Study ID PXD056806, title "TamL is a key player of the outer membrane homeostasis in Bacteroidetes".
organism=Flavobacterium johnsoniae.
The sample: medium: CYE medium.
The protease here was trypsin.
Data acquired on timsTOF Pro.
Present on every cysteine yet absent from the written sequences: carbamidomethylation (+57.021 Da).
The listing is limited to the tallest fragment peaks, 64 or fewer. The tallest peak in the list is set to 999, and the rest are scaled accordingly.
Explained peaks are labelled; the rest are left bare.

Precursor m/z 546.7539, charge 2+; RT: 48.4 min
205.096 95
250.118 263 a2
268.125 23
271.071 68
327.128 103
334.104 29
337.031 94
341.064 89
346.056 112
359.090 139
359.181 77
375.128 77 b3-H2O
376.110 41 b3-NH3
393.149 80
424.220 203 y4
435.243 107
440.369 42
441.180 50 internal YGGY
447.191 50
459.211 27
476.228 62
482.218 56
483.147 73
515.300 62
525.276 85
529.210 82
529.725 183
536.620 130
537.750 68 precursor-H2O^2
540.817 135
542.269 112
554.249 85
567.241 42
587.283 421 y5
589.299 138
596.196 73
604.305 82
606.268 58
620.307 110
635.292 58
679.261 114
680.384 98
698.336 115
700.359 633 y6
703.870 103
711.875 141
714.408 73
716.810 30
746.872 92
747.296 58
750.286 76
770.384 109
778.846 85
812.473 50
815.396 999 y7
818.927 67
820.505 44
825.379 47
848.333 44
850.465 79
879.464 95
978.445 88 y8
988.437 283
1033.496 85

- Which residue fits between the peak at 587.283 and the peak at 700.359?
  The step is 113.076; leucine or isoleucine (L/I) has residue mass 113.084 and matches it.

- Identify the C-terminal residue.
  It is lysine (K).

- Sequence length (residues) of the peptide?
  It contains 9 residues.

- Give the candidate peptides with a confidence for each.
  NYDLYGGYK
Estimated confidence: 0.99

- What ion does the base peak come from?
  You are looking at y7 at m/z 815.396, which corresponds to the last 7 residues (DLYGGYK), charge 1+.

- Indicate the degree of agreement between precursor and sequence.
  Theoretical m/z 546.7535; mass error +0.8 ppm.